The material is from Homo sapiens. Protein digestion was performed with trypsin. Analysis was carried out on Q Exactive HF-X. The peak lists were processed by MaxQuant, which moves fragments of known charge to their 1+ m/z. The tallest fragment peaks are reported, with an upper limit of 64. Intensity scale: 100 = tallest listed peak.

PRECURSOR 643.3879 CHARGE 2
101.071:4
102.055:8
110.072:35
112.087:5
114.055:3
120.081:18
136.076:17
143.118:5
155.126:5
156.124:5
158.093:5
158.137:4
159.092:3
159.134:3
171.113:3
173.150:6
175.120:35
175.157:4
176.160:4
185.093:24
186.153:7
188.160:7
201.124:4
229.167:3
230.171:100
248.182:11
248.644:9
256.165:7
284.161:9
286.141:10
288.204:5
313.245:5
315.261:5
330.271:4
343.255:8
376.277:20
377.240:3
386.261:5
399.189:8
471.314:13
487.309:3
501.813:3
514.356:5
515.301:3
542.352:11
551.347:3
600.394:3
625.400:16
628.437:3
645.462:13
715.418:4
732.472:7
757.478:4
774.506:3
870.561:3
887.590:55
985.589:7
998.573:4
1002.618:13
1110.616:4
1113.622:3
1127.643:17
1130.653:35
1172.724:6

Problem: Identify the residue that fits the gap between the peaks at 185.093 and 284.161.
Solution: Taking the difference yields 99.068, in agreement with valine (V), residue mass 99.068.

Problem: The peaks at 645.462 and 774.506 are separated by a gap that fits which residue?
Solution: The interval measures 129.044 and matches glutamate (E), residue mass 129.043.

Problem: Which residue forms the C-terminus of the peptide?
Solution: R, arginine.

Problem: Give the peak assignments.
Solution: 175.120 (y(1) +R), 288.204 (y(2) +L), 645.462 (y(3) +K[TMT6plex]), 774.506 (y(4) +E), 887.590 (y(5) +L), 1002.618 (y(6) +D), 501.813 (y(6)(2+)), 551.347 (y(7)(2+) +V), 1172.724 (y(8) +A), 114.055 (b(1) +[Acetyl]-A), 185.093 (b(2) +A), 284.161 (b(3) +V), 399.189 (b(4) +D), 998.573 (b(7) +LEK[TMT6plex]), 158.093 (y(1)-NH3), 628.437 (y(3)-NH3), 757.478 (y(4)-NH3), 870.561 (y(5)-NH3), 985.589 (y(6)-NH3), 256.165 (a(3)), 286.141 (internal AVD), 600.394 (internal LEK[TMT6plex]), 715.418 (internal DLEK[TMT6plex]), 102.055 (imm E), 112.087 (imm R-NH3), 230.171 (cleaved tag)

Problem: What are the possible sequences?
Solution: [Acetyl]-AAVDLEK[TMT6plex]LR
Est. probability: 99%
Also possible: none found

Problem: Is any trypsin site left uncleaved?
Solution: Yes, 1: after K7.